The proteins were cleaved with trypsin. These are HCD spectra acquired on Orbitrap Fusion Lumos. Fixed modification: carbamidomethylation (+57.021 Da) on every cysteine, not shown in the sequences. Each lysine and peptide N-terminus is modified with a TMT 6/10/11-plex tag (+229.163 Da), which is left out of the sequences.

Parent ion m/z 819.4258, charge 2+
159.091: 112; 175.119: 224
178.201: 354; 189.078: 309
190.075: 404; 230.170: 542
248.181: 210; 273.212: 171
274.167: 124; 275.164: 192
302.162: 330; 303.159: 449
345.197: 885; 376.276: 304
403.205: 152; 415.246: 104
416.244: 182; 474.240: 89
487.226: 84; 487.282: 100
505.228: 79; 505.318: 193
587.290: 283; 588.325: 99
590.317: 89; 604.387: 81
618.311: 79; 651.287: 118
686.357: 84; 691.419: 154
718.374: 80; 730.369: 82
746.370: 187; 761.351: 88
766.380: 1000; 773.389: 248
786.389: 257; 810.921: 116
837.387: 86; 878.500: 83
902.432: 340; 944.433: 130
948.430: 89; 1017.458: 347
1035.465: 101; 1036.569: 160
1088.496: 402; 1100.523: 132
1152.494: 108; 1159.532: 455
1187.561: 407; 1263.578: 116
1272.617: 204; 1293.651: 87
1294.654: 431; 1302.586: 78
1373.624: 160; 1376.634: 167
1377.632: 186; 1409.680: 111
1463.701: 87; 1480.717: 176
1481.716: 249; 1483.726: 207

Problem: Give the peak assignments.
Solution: 376.276 is y1, 505.318 is y2, 604.387 is y3, 691.419 is y4, 1293.651 is y9, 345.197 is b1, 474.240 is b2, 761.351 is b5, 159.091 is immonium W, 230.170 is tag ion

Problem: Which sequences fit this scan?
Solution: N(deam)EEGTWSVEK
Conf.: secure
Lower-ranked matches: nothing close

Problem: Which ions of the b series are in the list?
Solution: b1, b2 and b5.

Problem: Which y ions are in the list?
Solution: y1, y2, y3, y4 and y9.

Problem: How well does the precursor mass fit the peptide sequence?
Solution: The m/z calculates to 819.4248, so the error is +1.2 ppm.